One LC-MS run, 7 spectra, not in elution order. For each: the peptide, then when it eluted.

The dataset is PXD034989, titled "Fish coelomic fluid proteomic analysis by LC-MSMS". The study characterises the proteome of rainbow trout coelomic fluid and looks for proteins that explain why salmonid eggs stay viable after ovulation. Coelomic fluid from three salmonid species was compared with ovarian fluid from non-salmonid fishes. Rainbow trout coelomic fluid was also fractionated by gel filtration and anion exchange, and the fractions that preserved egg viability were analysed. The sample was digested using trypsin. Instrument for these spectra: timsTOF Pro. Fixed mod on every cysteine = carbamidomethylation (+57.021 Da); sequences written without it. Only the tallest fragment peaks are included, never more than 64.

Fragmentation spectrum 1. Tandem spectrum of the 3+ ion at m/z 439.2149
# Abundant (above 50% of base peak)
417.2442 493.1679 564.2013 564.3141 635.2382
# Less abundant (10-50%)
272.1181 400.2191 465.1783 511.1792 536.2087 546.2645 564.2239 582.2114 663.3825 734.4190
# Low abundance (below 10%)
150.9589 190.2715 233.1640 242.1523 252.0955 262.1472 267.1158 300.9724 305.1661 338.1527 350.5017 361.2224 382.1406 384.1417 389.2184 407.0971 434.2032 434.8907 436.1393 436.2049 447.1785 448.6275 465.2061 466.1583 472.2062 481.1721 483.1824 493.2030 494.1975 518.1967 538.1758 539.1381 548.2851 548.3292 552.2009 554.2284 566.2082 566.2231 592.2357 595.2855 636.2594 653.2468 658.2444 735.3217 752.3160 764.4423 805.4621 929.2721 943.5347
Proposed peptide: EDEHAAVFLER - 99%
Peaks accounted for: int AAVF = 389.2184; y(3)-NH3 = 400.2191; y(3) = 417.2442; a(4) = 483.1824; b(4)-H2O = 493.1679; b(4) = 511.1792; b(5)-H2O = 564.2013; y(4) = 564.3141; b(5) = 582.2114; b(6)-H2O = 635.2382; b(6) = 653.2468; y(5) = 663.3825; y(6) = 734.4190; b(7) = 752.3160; y(7) = 805.4621
Elution time: 34.2 minutes

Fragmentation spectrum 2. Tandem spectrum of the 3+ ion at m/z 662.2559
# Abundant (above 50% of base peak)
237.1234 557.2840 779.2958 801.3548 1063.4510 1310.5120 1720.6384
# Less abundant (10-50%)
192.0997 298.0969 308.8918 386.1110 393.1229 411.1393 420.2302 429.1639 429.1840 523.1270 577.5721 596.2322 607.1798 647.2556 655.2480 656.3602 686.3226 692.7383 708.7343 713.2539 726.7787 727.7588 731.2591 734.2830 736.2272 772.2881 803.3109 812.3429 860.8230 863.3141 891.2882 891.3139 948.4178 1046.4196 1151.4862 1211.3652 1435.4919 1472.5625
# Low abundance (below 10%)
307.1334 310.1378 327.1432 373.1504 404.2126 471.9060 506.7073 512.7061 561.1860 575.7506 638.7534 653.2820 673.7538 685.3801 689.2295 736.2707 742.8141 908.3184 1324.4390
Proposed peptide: TYYSCCSDFDEHCLK - 99%
Peaks accounted for: a(2) = 237.1234; int HC = 298.0969; y(3) = 420.2302; int CCSD = 523.1270; y(4) = 557.2840; y(9)^2 = 575.7506; y(10)-NH3^2 = 647.2556; y(5) = 686.3226; y(11)-H2O^2 = 726.7787; y(12)^2 = 779.2958; y(6) = 801.3548; y(13)^2 = 860.8230; y(7) = 948.4178; y(8)-NH3 = 1046.4196; y(8) = 1063.4510; y(10) = 1310.5120; y(13) = 1720.6384
Elution time: 38.7 minutes

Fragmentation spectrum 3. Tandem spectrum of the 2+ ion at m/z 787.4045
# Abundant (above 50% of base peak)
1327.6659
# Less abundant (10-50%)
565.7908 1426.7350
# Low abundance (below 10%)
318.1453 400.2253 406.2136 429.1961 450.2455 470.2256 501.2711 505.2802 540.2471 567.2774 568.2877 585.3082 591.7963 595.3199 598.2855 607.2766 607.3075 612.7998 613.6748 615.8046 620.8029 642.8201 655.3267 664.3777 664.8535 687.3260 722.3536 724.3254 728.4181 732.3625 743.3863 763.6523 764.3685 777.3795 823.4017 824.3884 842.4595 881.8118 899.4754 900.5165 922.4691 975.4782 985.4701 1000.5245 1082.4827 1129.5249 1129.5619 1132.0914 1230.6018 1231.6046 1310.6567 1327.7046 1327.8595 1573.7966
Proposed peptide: FVPTETGVHTVCVK - 99%
Peaks accounted for: y(3) = 406.2136; int PTET = 429.1961; y(8)^2 = 450.2455; y(4) = 505.2802; y(11)-NH3^2 = 607.3075; y(11)^2 = 615.8046; y(12)-H2O^2 = 655.3267; b(7) = 732.3625; y(6) = 743.3863; y(7) = 842.4595; y(8) = 899.4754; y(9) = 1000.5245; y(10) = 1129.5619; y(11) = 1230.6018; y(11) iso1 = 1231.6046; y(12)-NH3 = 1310.6567; y(12) = 1327.6659; y(13) = 1426.7350; p = 1573.7966
Elution time: 37.0 minutes

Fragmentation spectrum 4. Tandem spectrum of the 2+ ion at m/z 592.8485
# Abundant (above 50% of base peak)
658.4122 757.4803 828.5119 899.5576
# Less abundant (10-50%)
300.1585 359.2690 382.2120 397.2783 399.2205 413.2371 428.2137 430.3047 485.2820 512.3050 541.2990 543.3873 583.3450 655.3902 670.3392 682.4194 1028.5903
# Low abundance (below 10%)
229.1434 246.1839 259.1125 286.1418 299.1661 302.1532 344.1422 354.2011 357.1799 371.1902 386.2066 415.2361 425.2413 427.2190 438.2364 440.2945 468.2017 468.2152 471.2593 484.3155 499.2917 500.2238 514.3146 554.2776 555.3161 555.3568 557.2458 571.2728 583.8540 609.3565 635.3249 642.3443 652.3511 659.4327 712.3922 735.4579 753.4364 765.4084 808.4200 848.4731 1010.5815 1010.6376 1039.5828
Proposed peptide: GVEAAVDLALVK - 99%
Peaks accounted for: y(2) = 246.1839; b(3) = 286.1418; int VEA = 300.1585; b(4) = 357.1799; y(3) = 359.2690; int VEAA = 371.1902; int LALV = 397.2783; int DLAL = 413.2371; b(5) = 428.2137; y(4) = 430.3047; y(5) = 543.3873; p-H2O^2 = 583.8540; y(6) = 658.4122; y(7) = 757.4803; b(9)-H2O = 808.4200; y(8) = 828.5119; y(9) = 899.5576; y(10)-H2O = 1010.5815; y(10) = 1028.5903
Elution time: 66.3 minutes

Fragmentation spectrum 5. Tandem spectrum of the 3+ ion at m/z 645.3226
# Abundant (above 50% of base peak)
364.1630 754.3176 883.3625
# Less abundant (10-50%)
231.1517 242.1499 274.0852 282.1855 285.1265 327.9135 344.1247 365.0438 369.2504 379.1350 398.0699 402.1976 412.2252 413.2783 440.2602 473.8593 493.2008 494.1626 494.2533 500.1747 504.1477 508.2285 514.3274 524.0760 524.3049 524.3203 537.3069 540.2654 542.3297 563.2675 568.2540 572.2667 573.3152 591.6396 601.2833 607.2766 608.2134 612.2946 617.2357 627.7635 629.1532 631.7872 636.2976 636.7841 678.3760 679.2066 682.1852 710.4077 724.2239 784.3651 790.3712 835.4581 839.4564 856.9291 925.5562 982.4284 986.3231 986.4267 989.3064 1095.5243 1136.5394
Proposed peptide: VSIIEPAEIVEFNECGK - 99%
Peaks accounted for: b(3)-H2O = 282.1855; y(3) = 364.1630; b(4) = 413.2783; y(4) = 493.2008; b(5)-H2O = 524.3049; b(7) = 710.4077; y(6) = 754.3176; b(8) = 839.4564; y(7) = 883.3625; y(8) = 982.4284; y(9) = 1095.5243
Elution time: 80.2 minutes

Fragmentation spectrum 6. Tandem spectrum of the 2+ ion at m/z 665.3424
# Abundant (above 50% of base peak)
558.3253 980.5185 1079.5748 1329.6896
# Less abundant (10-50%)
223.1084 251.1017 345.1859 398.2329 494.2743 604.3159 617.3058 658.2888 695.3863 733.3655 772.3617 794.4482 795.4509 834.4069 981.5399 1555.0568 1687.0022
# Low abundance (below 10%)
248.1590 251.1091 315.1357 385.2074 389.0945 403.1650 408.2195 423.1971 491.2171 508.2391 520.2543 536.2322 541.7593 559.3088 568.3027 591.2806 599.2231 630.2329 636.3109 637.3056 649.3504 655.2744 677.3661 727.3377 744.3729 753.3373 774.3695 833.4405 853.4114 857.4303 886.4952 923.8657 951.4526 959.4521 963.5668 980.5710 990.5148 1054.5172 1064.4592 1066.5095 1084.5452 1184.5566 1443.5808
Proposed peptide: SYVGEVHPNVTK - 99%
Peaks accounted for: a(2) = 223.1084; y(2) = 248.1590; b(2) = 251.1017; int VGEV = 385.2074; int GEVH = 423.1971; a(5) = 508.2391; b(5) = 536.2322; b(10)^2 = 541.7593; y(5) = 558.3253; y(6)-H2O = 677.3661; y(6) = 695.3863; b(7) = 772.3617; y(7) = 794.4482; y(7) iso1 = 795.4509; y(9) = 980.5185; y(10) = 1079.5748
Elution time: 22.4 minutes

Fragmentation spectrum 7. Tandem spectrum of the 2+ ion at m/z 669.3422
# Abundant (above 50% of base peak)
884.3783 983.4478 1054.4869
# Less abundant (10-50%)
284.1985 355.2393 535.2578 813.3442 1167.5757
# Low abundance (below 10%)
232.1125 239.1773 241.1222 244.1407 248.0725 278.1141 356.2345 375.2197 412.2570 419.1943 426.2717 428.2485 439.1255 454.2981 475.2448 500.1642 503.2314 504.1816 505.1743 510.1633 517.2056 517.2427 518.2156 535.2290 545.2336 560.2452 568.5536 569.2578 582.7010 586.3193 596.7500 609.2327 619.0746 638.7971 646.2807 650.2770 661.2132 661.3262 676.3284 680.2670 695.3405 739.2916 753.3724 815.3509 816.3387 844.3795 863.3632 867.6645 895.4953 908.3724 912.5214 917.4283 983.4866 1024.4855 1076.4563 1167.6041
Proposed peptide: VAIAVAYDCVEK - 99%
Peaks accounted for: b(3) = 284.1985; b(4) = 355.2393; y(3) = 375.2197; int YDC = 439.1255; b(5) = 454.2981; int AYDC = 510.1633; y(4)-H2O = 517.2427; y(4) = 535.2578; y(5) = 650.2770; y(6) = 813.3442; y(7) = 884.3783; y(8) = 983.4478; y(9) = 1054.4869; y(10) = 1167.5757
Elution time: 49.5 minutes